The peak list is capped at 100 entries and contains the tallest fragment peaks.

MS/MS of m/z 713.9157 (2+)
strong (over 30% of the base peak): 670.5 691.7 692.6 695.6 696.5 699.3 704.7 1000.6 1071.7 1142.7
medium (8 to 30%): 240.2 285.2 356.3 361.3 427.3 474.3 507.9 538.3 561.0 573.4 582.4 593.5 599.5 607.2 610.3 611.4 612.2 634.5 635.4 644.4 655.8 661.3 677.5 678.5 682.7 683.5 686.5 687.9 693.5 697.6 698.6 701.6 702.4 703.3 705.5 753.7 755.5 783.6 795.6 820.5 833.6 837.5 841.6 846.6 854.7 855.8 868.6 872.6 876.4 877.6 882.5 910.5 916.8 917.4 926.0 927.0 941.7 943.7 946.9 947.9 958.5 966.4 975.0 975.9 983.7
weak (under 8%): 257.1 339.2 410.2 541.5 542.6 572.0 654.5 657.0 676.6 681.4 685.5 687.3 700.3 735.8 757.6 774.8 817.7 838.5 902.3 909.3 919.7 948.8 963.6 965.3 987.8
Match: (carb)-KIAAGADAIVLDVK (prob. 70%); alternatively K(carb)IAAGADAIVLDVK (prob. 15%)
Same sequence; the site is what is uncertain.
Species: Bacillus subtilis; Observed mass: 1425.817 Da
Peak identities, taking the likeliest candidate:
y3	361.3
y4	474.3
y5	573.4
y6	686.5
y7	757.6
y8	872.6
y9	943.7
y10	1000.6
y11	1071.7
y12	1142.7
y12++	572.0
b2	285.2
b3	356.3
b4	427.3
b7	670.5
b3-NH3	339.2
b4-NH3	410.2
b6-NH3	538.3
b9-NH3	837.5
b9 or y8-H2O	854.7
precursor-H2O++	704.7
b9-NH3 isotope	838.5

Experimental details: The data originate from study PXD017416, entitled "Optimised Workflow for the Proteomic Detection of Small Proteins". Species of origin: Bacillus subtilis subsp. subtilis str. 168. It compares small protein enrichment on small-pore solid phase material, alternative proteases to trypsin (Lys-C, Arg-C, chymotrypsin) and a proteogenomic search database, and applies the protocol to cells grown under 14 conditions. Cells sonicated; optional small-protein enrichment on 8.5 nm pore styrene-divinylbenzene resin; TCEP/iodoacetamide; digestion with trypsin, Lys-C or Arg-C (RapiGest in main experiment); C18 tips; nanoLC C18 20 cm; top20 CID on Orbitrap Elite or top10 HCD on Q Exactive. Digestion of the proteins employed trypsin. Spectra were acquired by CID fragmentation. Fragment m/z values are accurate only to about 0.5.